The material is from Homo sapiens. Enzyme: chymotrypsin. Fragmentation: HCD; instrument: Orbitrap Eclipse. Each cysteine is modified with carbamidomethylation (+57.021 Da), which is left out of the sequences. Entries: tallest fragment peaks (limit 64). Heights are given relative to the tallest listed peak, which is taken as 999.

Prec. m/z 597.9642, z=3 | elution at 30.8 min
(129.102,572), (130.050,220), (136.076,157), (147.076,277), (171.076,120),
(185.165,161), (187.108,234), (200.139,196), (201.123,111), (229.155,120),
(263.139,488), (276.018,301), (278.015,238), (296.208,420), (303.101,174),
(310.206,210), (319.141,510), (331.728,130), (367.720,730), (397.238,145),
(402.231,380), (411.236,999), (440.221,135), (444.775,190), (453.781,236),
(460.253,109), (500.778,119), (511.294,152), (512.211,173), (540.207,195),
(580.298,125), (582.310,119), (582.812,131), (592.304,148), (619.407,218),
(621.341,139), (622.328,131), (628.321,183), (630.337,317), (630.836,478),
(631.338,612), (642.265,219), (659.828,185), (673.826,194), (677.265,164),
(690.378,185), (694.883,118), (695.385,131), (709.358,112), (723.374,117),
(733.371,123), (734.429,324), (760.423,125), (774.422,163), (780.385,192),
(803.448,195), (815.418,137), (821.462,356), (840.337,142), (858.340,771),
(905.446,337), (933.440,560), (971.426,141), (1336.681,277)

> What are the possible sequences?
IVRLHDSISEEGHHY [0.99]

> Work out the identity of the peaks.
136.076 (Imm-Y); 185.165 (a2); 201.123 (int SI); 310.206 (b5 2+); 319.141 (y2); 367.720 (b6 2+); 402.231 (b7-H2O 2+); 411.236 (b7 2+); 511.294 (b9 2+); 619.407 (b5); 631.338 (b11-H2O 2+); 642.265 (y5); 734.429 (b6); 803.448 (b7-H2O); 821.462 (b7); 858.340 (y7); 971.426 (y8); 1336.681 (b12)

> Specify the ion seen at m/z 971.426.
m/z 971.426, ion y8, the last 8 residues (ISEEGHHY), charge 1+.

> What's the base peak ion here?
At m/z 411.236 the ion is b7 2+, which denotes the first 7 residues (IVRLHDS), charge 2+.

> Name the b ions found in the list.
b5, b6, b7, b9 and b12.